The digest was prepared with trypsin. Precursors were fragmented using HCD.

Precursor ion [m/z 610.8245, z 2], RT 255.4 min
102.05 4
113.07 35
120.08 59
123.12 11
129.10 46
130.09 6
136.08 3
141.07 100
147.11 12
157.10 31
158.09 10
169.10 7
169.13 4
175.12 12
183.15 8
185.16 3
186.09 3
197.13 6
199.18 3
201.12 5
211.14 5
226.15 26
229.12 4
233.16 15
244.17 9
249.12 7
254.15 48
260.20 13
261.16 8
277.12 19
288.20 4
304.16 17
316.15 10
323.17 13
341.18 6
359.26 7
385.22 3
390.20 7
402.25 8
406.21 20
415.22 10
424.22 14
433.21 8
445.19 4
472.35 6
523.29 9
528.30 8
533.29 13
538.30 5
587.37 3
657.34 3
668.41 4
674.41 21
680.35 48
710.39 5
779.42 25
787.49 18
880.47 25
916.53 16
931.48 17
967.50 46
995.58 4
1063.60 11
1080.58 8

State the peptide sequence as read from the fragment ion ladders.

For precursor m/z 610.8245 and charge 2+: neutral mass 1219.634 Da.

The y ladder begins at 19.018 (water plus a proton) and is read from the C-terminus:
y1 175.12: +156.10 = R
y2 288.20: +113.08 = L/I
y3 402.25: +114.05 = N
y4 533.29: +131.04 = M
y5 680.35: +147.06 = F
y6 779.42: +99.07 = V
y7 880.47: +101.05 = T
y8 967.50: +87.03 = S
y9 1080.58: +113.08 = L/I
From: last y ion; to: whole peptide (MH+); difference: 140.06 = P with the terminal +43.01

Reading the b ions from the N-terminus, with a proton (1.007) as the start:
b1 141.07: +140.06 = P with the terminal +43.01
b2 254.15: +113.08 = L/I
b3 341.18: +87.03 = S

[Carbamyl]-PLSTVFMNLR matches; calculated mass 1219.638 Da. The mass differences alone cannot distinguish L from I.

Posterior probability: 99%
Fragment ions:
a(1) 113.07
F immonium 120.08
b(1) 141.07
y(1)-NH3 158.09
y(1) 175.12
LS internal 201.12
a(2) 226.15
b(2) 254.15
y(2) 288.20
b(3)-H2O 323.17
b(3) 341.18
y(3)-NH3 385.22
y(3) 402.25
b(4)-H2O 424.22
b(5)-H2O 523.29
y(4) 533.29
y(5) 680.35
y(6) 779.42
y(7) 880.47
y(8) 967.50
y(9) 1080.58